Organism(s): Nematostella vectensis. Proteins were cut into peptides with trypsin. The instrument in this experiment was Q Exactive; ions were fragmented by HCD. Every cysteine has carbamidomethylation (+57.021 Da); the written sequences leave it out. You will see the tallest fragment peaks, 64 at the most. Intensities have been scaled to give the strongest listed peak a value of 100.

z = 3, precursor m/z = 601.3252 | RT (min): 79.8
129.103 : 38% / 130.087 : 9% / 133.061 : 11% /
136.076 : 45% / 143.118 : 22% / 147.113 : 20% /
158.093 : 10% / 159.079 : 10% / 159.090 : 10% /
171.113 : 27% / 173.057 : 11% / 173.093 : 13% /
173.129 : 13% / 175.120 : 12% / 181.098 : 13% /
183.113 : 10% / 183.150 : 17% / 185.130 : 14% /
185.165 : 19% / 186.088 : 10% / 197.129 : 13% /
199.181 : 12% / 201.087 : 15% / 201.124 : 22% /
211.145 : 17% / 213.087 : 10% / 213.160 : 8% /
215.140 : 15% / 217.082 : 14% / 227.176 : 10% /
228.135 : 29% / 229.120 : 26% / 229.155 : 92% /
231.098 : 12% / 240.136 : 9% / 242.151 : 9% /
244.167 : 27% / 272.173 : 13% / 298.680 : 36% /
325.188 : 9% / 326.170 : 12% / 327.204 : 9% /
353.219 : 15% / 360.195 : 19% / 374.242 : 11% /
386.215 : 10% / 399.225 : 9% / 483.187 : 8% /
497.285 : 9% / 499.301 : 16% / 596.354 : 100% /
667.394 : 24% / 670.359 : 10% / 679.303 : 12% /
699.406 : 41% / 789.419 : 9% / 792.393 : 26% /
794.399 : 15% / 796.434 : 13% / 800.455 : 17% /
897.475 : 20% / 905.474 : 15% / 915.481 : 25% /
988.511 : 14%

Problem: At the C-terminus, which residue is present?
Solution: R (arginine).

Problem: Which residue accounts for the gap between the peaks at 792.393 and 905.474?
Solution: Spacing 113.081 -> leucine or isoleucine (L/I), residue mass 113.084.

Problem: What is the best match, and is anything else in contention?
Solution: SEEHPVLLTEAPLNPR - confident

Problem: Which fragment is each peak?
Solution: 596.35 -> y5, 298.68 -> y5^2, 792.39 -> b7, 667.39 -> y6, 897.48 -> y8, 499.30 -> y4, 905.47 -> b8, 988.51 -> b9-H2O, 217.08 -> b2, 796.43 -> y7, 272.17 -> y2, 679.30 -> b6, 175.12 -> y1, 386.22 -> y3, 158.09 -> y1-NH3, 325.19 -> int(PLN), 483.19 -> b4

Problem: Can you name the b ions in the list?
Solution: b2, b4, b6, b7 and b8.